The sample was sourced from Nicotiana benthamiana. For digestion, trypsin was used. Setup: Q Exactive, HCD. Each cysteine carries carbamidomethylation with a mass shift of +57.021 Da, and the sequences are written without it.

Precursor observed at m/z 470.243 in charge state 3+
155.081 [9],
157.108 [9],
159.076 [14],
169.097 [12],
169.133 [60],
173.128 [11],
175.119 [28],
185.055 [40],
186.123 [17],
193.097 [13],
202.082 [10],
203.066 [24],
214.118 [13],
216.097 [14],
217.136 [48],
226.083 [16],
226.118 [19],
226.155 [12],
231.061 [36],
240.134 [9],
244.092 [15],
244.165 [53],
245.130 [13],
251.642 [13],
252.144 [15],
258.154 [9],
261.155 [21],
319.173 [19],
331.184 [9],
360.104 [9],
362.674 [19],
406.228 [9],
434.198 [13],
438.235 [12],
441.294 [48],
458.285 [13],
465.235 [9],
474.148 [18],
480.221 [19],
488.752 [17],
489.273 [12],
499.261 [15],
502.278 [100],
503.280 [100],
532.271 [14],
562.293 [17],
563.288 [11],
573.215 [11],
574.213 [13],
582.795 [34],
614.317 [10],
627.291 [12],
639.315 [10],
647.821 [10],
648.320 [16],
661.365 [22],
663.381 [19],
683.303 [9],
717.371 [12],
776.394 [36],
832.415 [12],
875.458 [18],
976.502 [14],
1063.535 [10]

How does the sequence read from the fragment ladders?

For precursor m/z 470.243 and charge 3+: neutral mass 1407.707 Da.

y ions in order from the C-terminus, measured from water plus a proton (19.018):
y1 175.119: +156.101 = R
y3 319.173: +144.054 = a gap (could be G + S, in either order)
y4 434.198: +115.025 = D
y5 562.293: +128.095 = K
y6 661.365: +99.072 = V
y7 776.394: +115.029 = D
y8 875.458: +99.064 = V
y9 976.502: +101.044 = T
y10 1063.535: +87.033 = S
Between the last y ion and the whole peptide (MH+): 345.18 = a gap that this step does not resolve

Partial sequence: <gap 345.18>STVDVKD<gap 144.054>R.

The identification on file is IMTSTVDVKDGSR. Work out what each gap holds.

345.18 = IMT (calculated 345.172)
144.054 = GS (calculated 144.053)
Calculated mass 1407.703 Da; observed 1407.707 Da.

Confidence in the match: 0.99
Assignments:
ion	m/z
y1	175.119
y3	319.173
y4	434.198
y5	562.293
y6	661.365
y6++	331.184
y7	776.394
y8	875.458
y8++	438.235
y9	976.502
y9++	488.752
y10	1063.535
y10++	532.271
y11++	582.795
y12++	648.320
b2	245.130
y1-H2O	157.108
y12-H2O++	639.315
a2	217.136